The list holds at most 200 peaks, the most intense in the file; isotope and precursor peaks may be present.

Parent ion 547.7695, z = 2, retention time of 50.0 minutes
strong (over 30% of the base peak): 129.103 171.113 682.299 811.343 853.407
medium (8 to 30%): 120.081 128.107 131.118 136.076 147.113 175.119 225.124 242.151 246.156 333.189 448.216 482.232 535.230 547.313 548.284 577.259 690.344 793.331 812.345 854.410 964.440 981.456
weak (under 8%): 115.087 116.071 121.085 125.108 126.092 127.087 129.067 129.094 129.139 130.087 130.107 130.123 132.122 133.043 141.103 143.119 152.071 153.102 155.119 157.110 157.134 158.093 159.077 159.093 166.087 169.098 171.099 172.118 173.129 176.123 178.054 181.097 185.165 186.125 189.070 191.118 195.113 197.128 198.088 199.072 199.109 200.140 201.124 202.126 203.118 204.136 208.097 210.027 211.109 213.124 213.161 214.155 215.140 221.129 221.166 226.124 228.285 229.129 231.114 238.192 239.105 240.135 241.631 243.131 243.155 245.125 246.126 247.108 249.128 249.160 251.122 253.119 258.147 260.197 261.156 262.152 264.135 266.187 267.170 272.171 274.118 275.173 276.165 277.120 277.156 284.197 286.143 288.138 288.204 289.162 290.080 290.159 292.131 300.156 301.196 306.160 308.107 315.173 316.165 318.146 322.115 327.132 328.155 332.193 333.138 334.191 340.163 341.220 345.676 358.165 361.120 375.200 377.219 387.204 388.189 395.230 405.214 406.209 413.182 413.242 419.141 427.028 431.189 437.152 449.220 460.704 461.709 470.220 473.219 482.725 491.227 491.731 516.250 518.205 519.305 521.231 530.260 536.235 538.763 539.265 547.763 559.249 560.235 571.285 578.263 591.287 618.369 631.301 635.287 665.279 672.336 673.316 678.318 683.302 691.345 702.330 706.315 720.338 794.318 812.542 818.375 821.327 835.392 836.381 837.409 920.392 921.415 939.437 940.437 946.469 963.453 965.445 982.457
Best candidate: (+42.01)-LKEFC(+57.02)EAR
Match confidence: fairly high, 85%
Modified residues: acetylation on the N-terminus and carbamidomethylation on C5; Formula: C47H75N13O15S; Theoretical neutral mass: 1093.5226 Da; Error: +1.7 ppm; Explained intensity: 32%; Neutral mass: 1093.524 Da; Residues whose order the peaks leave open: none
Ion assignments: 120.08 -> imm. F, 121.09 -> imm. F M+1, 128.11 -> a1, 133.04 -> imm. C(cam), 157.11 -> y1-H2O, 158.09 -> y1-NH3, 175.12 -> y1, 176.12 -> y1 M+1, 229.13 -> y2-NH3, 246.16 -> y2, 266.19 -> b2-H2O, 267.17 -> b2-NH3, 284.20 -> b2, 333.14 -> y5-NH3++, 361.12 -> internal C(+57.02)EA, 375.20 -> y3, 387.20 -> internal KEF-H2O, 395.23 -> b3-H2O, 405.21 -> internal KEF, 413.24 -> b3, 419.14 -> internal EFC(+57.02)-H2O, 437.15 -> internal EFC(+57.02), 461.71 -> y7-NH3++, 470.22 -> y7++, 518.21 -> y4-NH3, 535.23 -> y4, 536.24 -> y4 M+1, 538.76 -> prec-H2O++, 539.27 -> prec-H2O++ M+1, 665.28 -> y5-NH3, 682.30 -> y5, 683.30 -> y5 M+1, 702.33 -> b5-H2O, 720.34 -> b5, 793.33 -> y6-H2O, 794.32 -> y6-NH3, 811.34 -> y6, 812.35 -> y6 M+1, 939.44 -> y7, 940.44 -> y7 M+1

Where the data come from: The sample was obtained from Bombyx mori. Peptides were generated by digestion with trypsin. MS instrument: Orbitrap Exploris 480 | fragmentation: HCD.